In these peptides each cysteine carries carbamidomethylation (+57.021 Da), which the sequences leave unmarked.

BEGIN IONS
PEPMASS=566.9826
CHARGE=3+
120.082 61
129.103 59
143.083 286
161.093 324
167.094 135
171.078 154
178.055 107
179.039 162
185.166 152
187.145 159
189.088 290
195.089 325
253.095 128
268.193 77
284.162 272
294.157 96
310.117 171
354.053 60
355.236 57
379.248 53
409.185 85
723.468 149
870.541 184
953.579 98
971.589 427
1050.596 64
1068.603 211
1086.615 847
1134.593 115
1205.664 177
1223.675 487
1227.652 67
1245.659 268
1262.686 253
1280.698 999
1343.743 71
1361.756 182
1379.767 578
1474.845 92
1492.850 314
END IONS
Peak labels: 1280.698 is y11 | 1379.767 is y12 | 1262.686 is y11-H2O | 1361.756 is y12-H2O | 953.579 is y8 | 1050.596 is y9
Putative peptide: RYVETPRVHISSVR [45%]

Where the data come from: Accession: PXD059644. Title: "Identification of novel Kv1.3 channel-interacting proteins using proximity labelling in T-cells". The biological source of the sample is Homo sapiens. The sample: strain: Jurkat clone E6-1; material: cells; medium: RPMI-1640 with 10% FBS. Digestion enzyme: trypsin. The data come from Q Exactive. Fragment peaks have been charge-reduced to 1+ wherever their charge could be determined.